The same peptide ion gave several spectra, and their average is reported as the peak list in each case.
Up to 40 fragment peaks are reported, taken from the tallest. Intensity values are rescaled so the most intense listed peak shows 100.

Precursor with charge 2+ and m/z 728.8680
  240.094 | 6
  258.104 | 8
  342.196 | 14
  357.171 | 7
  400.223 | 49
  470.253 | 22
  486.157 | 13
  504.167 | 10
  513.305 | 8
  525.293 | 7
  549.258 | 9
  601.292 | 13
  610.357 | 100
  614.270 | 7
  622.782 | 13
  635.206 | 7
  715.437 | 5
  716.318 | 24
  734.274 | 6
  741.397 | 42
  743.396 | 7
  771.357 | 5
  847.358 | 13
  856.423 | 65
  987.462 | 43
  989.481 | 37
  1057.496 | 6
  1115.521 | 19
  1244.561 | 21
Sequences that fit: {"IVEQMDMPLPGAR": 0.99}
Intensity explained: 85%
Order taken from the database: I1-V2, P10-R13
Fragment annotation: 240.094 = EQ-18 internal; 258.104 = EQ internal; 342.196 = b3; 357.171 = VEQ internal; 400.223 = y4; 470.253 = b4; 504.167 = EQMD internal; 513.305 = y5; 549.258 = y10-18^2; 601.292 = b5; 610.357 = y6; 614.270 = y11-17^2; 622.782 = y11^2; 716.318 = b6; 741.397 = y7; 847.358 = b7; 856.423 = y8; 987.462 = y9; 1057.496 = b9; 1115.521 = y10; 1244.561 = y11

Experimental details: The sample is from Zea mays. MS2 fragmentation method: CID.